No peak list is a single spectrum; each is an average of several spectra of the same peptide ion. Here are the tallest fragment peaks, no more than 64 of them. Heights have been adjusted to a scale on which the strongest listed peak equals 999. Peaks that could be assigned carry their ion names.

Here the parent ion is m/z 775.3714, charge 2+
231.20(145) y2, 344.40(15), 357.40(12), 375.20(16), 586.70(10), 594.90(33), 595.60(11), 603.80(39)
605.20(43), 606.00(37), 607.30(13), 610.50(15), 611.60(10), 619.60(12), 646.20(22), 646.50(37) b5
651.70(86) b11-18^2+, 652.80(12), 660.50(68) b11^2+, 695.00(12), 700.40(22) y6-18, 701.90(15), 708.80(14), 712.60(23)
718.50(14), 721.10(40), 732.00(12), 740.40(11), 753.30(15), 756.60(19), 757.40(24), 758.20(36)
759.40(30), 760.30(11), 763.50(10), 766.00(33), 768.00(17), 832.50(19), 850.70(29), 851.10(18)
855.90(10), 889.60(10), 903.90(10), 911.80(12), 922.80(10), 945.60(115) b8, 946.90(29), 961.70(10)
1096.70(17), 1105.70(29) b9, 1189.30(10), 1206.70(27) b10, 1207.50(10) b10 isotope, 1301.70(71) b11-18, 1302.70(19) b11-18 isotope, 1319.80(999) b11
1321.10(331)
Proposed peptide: LFTFHADIC(cam)TLPD (99%)
Modifications: carbamidomethylation on C9
Theoretical neutral mass: 1548.7283 Da
Bond coverage: 5 of 12
From protein: Albumin (ALB, P02769)
Location: 529-541
Order taken from the database: L1-H5, A6-I8, P12-D13

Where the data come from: Sample origin: Bos taurus. Fragmentation used: CID. Fragment m/z values are accurate only to about 0.5.